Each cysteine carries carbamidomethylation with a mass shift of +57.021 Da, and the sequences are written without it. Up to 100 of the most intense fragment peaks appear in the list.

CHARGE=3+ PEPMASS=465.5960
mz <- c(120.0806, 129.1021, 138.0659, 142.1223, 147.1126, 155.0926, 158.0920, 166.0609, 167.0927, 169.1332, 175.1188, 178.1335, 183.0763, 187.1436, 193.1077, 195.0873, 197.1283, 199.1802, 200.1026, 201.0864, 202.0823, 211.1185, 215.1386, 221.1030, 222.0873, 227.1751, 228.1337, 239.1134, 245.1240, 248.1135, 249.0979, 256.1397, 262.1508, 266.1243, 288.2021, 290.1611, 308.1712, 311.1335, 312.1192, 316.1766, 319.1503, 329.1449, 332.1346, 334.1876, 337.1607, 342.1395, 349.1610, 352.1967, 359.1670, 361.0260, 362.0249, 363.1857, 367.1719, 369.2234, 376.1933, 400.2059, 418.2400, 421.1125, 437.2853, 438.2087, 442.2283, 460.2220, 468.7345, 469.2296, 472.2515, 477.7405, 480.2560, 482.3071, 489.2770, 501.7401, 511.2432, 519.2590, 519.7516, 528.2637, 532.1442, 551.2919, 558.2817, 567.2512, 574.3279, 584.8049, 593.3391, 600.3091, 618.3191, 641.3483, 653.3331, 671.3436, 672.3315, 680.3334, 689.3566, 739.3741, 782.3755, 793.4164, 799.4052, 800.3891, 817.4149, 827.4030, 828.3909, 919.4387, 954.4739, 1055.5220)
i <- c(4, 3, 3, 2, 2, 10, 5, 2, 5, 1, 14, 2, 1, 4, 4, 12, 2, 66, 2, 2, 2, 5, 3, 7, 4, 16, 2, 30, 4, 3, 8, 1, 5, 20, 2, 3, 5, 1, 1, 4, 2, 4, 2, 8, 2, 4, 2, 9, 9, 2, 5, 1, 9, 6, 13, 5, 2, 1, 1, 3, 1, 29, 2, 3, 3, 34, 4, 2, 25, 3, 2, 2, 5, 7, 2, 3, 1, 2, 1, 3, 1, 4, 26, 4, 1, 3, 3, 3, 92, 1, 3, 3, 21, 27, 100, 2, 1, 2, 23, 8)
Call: LLLTHQAEINSR
Conf.: near certain, 99%
PTMs: none
Chemical formula: C60H103N19O19
Mass error: -1.1 ppm
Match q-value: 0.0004
Precursor neutral mass: 1393.766 Da
Residues whose order the peaks leave open: none
Peak annotations: 817.41 y7 | 689.36 y6 | 199.18 a2 | 477.74 y8^2 | 239.11 internal TH | 800.39 y7-17 | 618.32 y5 | 489.28 y4 | 954.47 y8 | 799.41 y7-18 | 266.12 internal HQ | 227.18 b2 | 175.12 y1 | 376.19 y3 | 352.20 internal LTH | 359.17 y3-17 | 367.17 internal THQ | 1055.52 y9 | 334.19 internal LTH-18 | 221.10 internal TH-18 | 528.26 y9^2 | 262.15 y2 | 211.12 internal TH-28 | 400.21 y7-18^2 | 519.75 y9-17^2 | 158.09 y1-17 | 329.14 internal QAE | 187.14 internal LT-28 | 480.26 internal LTHQ | 600.31 y5-18 | 245.12 y2-17 | 641.35 y11^2 | 584.80 y10^2 | 671.34 y6-18 | 472.25 y4-17 | 438.21 internal THQA | 215.14 internal LT | 672.33 y6-17 | 469.23 y8-17^2 | 349.16 internal THQ-18 | 197.13 internal LT-18 | 228.13 internal IN | 201.09 internal AE | 202.08 internal NS | 468.73 y8-18^2 | 519.26 y9-18^2 | 200.10 internal QA | 337.16 internal HQA | 442.23 internal QAEI | 183.08 internal AE-18 | 311.13 internal QAE-18

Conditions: The peptides result from digestion with trypsin. Instrument: Orbitrap Fusion.